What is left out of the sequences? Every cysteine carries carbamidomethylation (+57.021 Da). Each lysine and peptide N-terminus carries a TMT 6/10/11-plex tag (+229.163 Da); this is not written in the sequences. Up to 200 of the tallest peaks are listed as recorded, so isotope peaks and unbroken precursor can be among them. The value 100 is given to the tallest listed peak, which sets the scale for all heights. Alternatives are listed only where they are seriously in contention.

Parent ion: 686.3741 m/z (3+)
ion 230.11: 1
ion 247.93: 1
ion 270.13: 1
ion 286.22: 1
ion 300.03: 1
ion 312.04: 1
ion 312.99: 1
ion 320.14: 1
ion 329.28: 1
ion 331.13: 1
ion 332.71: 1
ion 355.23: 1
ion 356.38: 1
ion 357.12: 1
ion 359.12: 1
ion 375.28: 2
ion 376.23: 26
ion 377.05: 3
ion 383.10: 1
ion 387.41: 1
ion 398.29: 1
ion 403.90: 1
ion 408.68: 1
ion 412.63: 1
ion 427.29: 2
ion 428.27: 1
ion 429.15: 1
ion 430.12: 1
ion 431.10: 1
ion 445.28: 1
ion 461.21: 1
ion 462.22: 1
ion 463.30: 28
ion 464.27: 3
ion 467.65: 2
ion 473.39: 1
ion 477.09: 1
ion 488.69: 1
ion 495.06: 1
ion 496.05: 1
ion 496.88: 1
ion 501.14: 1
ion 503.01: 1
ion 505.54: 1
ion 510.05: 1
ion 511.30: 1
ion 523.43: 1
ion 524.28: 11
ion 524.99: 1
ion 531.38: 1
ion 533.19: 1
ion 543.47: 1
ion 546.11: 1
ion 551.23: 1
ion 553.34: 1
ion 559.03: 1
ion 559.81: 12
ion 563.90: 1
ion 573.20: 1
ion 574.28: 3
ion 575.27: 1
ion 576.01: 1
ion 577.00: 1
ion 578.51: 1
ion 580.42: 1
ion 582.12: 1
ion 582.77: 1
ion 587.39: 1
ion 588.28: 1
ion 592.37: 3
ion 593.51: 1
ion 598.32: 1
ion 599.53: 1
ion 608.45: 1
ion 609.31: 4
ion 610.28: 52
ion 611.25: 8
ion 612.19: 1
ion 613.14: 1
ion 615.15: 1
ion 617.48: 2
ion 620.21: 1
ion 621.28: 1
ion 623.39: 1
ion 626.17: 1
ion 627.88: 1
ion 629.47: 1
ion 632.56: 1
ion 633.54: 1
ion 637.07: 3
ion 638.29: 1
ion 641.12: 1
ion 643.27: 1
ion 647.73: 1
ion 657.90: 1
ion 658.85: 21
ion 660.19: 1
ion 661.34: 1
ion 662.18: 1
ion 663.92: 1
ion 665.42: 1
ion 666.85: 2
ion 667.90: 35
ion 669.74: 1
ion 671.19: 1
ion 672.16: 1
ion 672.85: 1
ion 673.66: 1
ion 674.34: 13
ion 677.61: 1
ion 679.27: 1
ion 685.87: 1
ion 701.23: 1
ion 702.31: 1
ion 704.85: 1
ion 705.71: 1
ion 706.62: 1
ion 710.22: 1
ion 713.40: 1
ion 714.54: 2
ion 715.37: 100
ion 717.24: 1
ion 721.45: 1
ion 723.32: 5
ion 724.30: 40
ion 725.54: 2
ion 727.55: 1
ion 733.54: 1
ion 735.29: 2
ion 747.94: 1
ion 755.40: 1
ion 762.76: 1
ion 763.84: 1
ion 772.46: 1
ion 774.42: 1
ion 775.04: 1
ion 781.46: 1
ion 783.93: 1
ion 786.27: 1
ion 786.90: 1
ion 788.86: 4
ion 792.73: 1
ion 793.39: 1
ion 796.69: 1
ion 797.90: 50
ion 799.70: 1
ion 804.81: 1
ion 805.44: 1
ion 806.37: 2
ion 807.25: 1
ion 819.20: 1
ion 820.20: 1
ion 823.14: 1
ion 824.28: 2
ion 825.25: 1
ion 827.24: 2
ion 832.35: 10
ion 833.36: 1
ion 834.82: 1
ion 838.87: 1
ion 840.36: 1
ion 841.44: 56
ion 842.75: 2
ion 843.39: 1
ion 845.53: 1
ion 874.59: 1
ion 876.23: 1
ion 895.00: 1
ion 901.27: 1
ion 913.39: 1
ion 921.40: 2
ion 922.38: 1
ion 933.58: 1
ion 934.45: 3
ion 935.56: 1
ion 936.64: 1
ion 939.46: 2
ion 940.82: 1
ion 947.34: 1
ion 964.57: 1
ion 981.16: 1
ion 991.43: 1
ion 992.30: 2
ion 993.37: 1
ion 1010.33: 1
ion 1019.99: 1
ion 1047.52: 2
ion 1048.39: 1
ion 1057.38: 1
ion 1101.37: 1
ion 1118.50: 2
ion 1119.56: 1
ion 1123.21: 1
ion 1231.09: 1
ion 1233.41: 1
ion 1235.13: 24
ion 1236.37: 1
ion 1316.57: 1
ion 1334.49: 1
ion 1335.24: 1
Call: VS(ph)PAAAQLADTLFSK [near certain, 99%]
Mods: phosphorylation on S2
Mass error: -0.3 ppm
Share of listed intensity explained: 78%
Backbone bonds with an ion: 8 of 14
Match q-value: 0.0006
Source protein: Histone-lysine N-methyltransferase 2D (KMT2D, O14686)
Protein's organism: Homo sapiens
Neutral mass: 2056.100 Da
Peaks accounted for: 376.23 y1, 463.30 y2, 610.28 y3, 723.32 y4, 735.29 b5, 934.45 b7, 524.28 b8++, 1118.50 b9, 559.81 b9++, 667.90 b11++, 724.30 b12++, 797.90 b13++, 841.44 b14++, 592.37 y3-H2O, 921.40 y6-H2O, 658.85 b11-H2O++, 715.37 b12-H2O++, 788.86 b13-H2O++, 832.35 b14-H2O++, 377.05 y1 isotope, 464.27 y2 isotope, 593.51 y3-H2O isotope, 611.25 y3 isotope, 922.38 y6-H2O isotope, 935.56 b7 isotope, 1119.56 b9 isotope

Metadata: The analysed material came from Homo sapiens. The study examines how short (3 h) amino acid withdrawal remodels the phosphoproteome of cytosolic and nuclear fractions of HEK293T cells. Fractionated samples from fed and starved cells were combined by TMT labelling, enriched for phosphopeptides and split into high-pH fractions. Experimental condition: strain: HEK293T; material: cells; extract: phosphopeptide enrichment (Fe-NTA); fraction: 1. Proteins were cut into peptides with trypsin. Fragment spectra were generated by CID and measured on Orbitrap Fusion Lumos. The fragment scans are low resolution (about ±0.5 m/z).